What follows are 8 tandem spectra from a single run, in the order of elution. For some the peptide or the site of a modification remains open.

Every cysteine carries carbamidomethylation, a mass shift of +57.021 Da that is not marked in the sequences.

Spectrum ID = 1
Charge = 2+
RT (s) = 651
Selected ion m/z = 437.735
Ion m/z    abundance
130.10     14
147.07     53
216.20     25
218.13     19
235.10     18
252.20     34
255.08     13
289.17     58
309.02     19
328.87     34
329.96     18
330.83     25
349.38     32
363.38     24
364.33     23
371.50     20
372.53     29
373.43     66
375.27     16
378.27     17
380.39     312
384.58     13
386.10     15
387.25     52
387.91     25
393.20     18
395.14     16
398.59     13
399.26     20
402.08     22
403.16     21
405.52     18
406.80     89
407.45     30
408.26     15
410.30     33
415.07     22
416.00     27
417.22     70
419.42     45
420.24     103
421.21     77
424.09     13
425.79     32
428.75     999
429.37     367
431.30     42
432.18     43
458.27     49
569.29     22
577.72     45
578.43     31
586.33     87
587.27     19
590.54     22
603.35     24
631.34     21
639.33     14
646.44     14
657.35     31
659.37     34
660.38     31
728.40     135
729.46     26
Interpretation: SKELQAAQ
Est. probability: 99%
Other contenders: none in contention
Order not shown by the fragments: S1-K2, E3-L4
Peak identities:
147.07	y1
218.13	y2
289.17	y3
417.22	y4
659.37	y6
216.20	b2
458.27	b4
586.33	b5
657.35	b6
728.40	b7
569.29	b5-NH3
428.75	p-H2O^2
587.27	b5 isotope
729.46	b7 isotope

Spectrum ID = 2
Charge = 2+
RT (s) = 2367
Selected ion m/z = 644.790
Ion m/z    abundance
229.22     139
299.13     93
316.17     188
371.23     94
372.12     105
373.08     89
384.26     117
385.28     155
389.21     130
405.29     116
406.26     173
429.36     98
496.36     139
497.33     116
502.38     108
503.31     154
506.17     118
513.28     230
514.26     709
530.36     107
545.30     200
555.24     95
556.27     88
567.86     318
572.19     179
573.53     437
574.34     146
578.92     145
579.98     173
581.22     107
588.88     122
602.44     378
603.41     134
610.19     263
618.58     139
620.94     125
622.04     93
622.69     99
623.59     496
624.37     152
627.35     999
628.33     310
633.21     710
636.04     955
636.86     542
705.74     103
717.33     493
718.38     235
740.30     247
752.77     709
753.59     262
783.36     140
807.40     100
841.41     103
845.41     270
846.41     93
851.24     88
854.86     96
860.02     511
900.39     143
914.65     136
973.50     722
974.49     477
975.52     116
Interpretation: WEGAQN[+0.9840]GRCPL
Est. probability: 95%
Other contenders: none in contention
Order not shown by the fragments: W1-E2, G3-A4, P10-L11
Peak identities:
229.22	y2
389.21	y3
545.30	y4
602.44	y5
717.33	y6
845.41	y7
973.50	y9
316.17	b2
572.19	b5
900.39	b8
371.23	y3-H2O
555.24	b5-NH3
636.04	p-H2O^2
603.41	y5 isotope
718.38	y6 isotope
846.41	y7 isotope
974.49	y9 isotope

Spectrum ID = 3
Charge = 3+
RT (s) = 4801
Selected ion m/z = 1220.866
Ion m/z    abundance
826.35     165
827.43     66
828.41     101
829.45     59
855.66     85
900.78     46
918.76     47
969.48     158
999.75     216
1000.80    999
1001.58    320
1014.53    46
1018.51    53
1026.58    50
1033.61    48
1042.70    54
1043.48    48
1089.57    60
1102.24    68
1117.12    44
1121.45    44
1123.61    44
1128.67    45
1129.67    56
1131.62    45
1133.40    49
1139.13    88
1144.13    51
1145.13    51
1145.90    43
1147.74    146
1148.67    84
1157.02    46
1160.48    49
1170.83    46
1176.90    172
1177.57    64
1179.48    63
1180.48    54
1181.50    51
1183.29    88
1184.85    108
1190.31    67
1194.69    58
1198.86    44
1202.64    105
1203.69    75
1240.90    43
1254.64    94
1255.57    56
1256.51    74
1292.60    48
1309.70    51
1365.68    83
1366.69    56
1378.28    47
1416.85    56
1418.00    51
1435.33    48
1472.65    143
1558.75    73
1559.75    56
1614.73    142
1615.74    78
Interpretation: IIGKDTWVEHWPEEDECQDEENQKQCQDL via the M+2 peak
Est. probability: 80%
Other contenders: none in contention
Peak identities:
1033.61	y8
1147.74	y18^2
1042.70	b9
1179.48	b10
1365.68	b11
1184.85	b19^2
999.75	b24^3
1180.48	b10 isotope
1366.69	b11 isotope

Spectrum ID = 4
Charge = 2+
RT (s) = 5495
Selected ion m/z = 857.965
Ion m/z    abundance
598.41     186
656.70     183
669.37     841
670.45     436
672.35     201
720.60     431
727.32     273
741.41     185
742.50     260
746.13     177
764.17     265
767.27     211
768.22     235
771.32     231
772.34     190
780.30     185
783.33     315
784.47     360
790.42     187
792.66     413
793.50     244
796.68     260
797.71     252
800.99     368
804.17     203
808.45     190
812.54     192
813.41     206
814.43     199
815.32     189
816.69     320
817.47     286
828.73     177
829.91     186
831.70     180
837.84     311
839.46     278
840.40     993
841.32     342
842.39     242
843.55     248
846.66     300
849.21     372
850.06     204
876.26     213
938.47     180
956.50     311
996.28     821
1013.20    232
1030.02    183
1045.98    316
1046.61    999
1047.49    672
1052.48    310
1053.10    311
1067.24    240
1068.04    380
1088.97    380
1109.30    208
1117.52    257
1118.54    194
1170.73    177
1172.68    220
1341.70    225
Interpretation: KEINLAPDSSSVVVSGL
Est. probability: 75%
Other contenders: none in contention
Peak identities:
1046.61	y11
1117.52	y12
598.41	b5
669.37	b6
792.66	b16^2
849.21	p-H2O^2
670.45	b6 isotope
1047.49	y11 isotope
1118.54	y12 isotope

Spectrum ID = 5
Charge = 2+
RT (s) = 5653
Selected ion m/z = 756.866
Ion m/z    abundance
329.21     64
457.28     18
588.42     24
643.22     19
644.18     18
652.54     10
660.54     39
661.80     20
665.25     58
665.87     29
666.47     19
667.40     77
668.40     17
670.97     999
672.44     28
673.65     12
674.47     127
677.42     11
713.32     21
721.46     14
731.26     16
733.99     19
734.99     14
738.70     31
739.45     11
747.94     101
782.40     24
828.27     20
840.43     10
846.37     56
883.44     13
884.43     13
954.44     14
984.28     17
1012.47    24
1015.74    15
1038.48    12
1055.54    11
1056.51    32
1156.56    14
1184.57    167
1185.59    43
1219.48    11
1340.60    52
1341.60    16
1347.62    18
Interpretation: ATPSSN[+0.9840]ATDPLKYF
Est. probability: 95%
Other contenders: none in contention
Order not shown by the fragments: A1-T2, P3-T8, P10-L11
Peak identities:
457.28	y3
667.40	y5
782.40	y6
1340.60	y12
670.97	y12^2
846.37	b9
1056.51	b11
1184.57	b12
1347.62	b13
674.47	b13^2
661.80	y12-H2O^2
713.32	b8-H2O
828.27	b9-H2O
747.94	p-H2O^2
668.40	y5 isotope
1185.59	b12 isotope
1341.60	y12 isotope

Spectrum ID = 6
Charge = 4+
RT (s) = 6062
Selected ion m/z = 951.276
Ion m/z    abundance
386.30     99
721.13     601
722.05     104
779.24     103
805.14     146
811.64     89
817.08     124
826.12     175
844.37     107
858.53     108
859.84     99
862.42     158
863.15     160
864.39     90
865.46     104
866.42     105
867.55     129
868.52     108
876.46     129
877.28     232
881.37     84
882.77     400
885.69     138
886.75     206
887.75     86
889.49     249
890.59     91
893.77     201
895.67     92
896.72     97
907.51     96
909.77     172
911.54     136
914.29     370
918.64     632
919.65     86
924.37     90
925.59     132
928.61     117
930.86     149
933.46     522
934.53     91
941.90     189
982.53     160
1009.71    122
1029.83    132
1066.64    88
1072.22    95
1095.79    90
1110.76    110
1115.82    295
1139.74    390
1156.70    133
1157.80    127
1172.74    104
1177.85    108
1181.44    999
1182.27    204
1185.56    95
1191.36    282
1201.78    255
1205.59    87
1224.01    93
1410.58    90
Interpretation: AKAN[+0.9840]AGKPKDPTFIPAPIQAKTSPVDEKALQDQLVL via the M+1 peak
Est. probability: 85%
Other contenders: none in contention
Order not shown by the fragments: A1-A3, A5-K9, P11-I14, P15-A16, P17-A20, K21-D26, E27-L30, Q31-L36
Peak identities:
1156.70	y10
1181.44	y22^2
1410.58	y26^2
1177.85	y33^3
386.30	b4
867.55	b9
982.53	b10
721.13	b14^2
805.14	b16^2
1009.71	b20^2
882.77	b26^3
1029.83	b30^3
1139.74	y32^3 or y10-NH3

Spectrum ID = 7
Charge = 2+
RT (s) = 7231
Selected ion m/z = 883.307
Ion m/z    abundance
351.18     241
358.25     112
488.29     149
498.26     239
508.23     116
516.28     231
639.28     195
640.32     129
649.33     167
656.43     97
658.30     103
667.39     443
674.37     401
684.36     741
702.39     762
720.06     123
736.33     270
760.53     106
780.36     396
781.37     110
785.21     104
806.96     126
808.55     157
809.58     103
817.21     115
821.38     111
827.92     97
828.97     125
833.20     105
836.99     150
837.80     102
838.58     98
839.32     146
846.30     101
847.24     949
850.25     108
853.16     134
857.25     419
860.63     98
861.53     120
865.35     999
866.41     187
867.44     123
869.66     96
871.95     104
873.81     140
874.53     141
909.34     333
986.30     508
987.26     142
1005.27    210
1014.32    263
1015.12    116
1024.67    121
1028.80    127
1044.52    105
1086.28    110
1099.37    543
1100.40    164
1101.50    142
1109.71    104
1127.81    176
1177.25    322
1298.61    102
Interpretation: DYCDILECEEECM
Est. probability: 75%
Other contenders: none in contention
Peak identities:
857.25	y6
986.30	y7
1099.37	y8
667.39	b5
780.36	b6
909.34	b7
649.33	b5-H2O
639.28	a5
874.53	p-H2O^2
781.37	b6 isotope
987.26	y7 isotope
1100.40	y8 isotope

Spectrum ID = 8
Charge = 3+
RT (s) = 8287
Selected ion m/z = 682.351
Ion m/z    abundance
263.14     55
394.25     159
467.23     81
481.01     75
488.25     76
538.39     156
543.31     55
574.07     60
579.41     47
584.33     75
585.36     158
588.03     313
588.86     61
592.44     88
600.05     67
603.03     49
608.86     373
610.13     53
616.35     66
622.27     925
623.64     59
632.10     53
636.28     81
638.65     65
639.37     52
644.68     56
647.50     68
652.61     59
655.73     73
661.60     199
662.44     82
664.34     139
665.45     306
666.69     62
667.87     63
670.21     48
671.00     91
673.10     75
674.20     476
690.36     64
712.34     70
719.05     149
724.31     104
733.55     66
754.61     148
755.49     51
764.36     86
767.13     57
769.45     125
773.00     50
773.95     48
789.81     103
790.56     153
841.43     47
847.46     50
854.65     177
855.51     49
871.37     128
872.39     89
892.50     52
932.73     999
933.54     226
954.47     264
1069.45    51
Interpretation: IHLPSGEILDVFDAAERY
Est. probability: 99%
Other contenders: none in contention
Order not shown by the fragments: I1-L3, P4-I8, D10-V11
Peak identities:
467.23	y3
724.31	y6
871.37	y7
543.31	y9^2
600.05	y10^2
841.43	y15^2
847.46	b8
481.01	b9^2
588.03	b11^2
661.60	b12^2
719.05	b13^2
754.61	b14^2
789.81	b15^2
854.65	b16^2
932.73	b17^2
622.27	b17^3
538.39	y4 or b10^2
872.39	y7 isotope

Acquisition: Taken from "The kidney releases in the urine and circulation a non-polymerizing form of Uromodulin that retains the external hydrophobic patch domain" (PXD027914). Material from Homo sapiens was analysed. Sample conditions: method: Orbitrap Fusion Lumos, chymotrypsin digest, CID. Protein digestion was performed with chymotrypsin. Fragmentation technique: CID. Fragment masses are of low resolution, good to about 0.5 m/z.